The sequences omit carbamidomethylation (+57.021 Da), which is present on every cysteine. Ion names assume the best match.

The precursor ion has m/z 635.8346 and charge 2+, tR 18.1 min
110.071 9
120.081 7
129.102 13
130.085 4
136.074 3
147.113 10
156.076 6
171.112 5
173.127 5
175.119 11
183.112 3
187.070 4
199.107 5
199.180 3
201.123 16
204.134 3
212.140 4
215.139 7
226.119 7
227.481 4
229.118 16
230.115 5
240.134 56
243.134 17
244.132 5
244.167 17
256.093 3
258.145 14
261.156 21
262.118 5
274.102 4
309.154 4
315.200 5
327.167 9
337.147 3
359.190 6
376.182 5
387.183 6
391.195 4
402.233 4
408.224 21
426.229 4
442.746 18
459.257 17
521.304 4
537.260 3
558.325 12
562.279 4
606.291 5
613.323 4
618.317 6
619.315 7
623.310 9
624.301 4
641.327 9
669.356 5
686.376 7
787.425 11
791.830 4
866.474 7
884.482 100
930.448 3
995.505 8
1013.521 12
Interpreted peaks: [(147.113, "y1"), (244.167, "y2"), (315.200, "y3"), (402.233, "y4"), (459.257, "y5"), (558.325, "y6"), (686.376, "y7"), (787.425, "y8"), (884.482, "y9"), (442.746, "y9²⁺"), (1013.521, "y10"), (258.145, "b3"), (387.183, "b4"), (129.102, "y1-H2O"), (130.085, "y1-NH3"), (669.356, "y7-NH3"), (866.474, "y9-H2O"), (995.505, "y10-H2O"), (240.134, "b3-H2O"), (359.190, "a4"), (171.112, "internal-PT-CO"), (173.127, "internal-SL-CO"), (183.112, "internal-SL-H2O"), (199.107, "internal-PT"), (201.123, "internal-SL"), (215.139, "internal-LE-CO"), (230.115, "internal-TQ"), (243.134, "internal-LE"), (309.154, "internal-PTQ-H2O"), (327.167, "internal-PTQ")]
Possible sequences:
* GSLEPTQVGSAPK, very strong
Mods: none | Formula: C54H91N15O20 | Precursor error: -1.4 ppm | Matched intensity: 66% | Cleavages seen: 10 of 12 | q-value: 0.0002 | Protein match: Envoplakin (EVPL, E1B9N6) | Location: 824-836 | Order taken from the database: G1-L3

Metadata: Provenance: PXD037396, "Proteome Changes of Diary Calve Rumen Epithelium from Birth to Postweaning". Organism: Bos taurus. Proteolysis: trypsin. Fragmentation by HCD; spectra measured on Q Exactive HF.